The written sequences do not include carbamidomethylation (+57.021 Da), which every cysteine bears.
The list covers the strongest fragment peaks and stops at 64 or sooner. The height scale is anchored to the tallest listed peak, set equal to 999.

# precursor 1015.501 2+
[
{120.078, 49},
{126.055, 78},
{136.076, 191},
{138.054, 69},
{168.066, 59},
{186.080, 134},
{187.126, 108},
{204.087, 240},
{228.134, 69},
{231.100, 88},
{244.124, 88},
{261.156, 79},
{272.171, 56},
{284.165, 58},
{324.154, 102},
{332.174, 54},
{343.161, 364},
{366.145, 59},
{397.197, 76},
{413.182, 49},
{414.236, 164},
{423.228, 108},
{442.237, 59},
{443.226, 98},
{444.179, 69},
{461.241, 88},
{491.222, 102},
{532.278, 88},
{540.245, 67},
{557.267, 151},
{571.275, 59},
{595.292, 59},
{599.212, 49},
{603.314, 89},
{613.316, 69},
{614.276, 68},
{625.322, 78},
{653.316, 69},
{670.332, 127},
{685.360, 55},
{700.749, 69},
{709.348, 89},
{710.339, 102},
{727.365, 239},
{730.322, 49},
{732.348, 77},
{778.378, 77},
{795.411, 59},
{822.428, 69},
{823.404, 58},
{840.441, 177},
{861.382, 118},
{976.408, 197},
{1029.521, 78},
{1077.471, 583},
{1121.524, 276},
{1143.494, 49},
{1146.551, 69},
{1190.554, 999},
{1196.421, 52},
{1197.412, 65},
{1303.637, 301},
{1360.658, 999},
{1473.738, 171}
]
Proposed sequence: LNDVDLGILTDEEAAEANK
Assignment confidence: 99%
PTMs: none
Chemical formula: C85H140N22O35
Cleavages seen: 15 of 18
Residues the ladder does not order: L1-N2, E16-A17, N18-K19
Annotation: 261.16 -> y2; 461.24 -> y4; 532.28 -> y5; 603.31 -> y6; 732.35 -> y7; 861.38 -> y8; 976.41 -> y9; 1077.47 -> y10; 1190.55 -> y11; 1303.64 -> y12; 1360.66 -> y13; 1473.74 -> y14; 228.13 -> b2; 343.16 -> b3; 442.24 -> b4; 557.27 -> b5; 670.33 -> b6; 727.37 -> b7; 840.44 -> b8; 244.12 -> y2-NH3; 443.23 -> y4-H2O; 540.25 -> b5-NH3; 653.32 -> b6-NH3; 709.35 -> b7-H2O; 710.34 -> b7-NH3; 822.43 -> b8-H2O; 823.40 -> b8-NH3; 414.24 -> a4; 444.18 -> int NDVD

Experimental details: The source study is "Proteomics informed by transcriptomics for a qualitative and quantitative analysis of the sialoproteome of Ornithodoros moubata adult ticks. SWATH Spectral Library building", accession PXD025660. The sample material stems from Ornithodoros moubata. The sample: material: saliva; time: adult, newly moulted, 4 months old; treatment: pilocarpine-stimulated salivation. Digestion: trypsin. Mass spectrometer: TripleTOF 6600.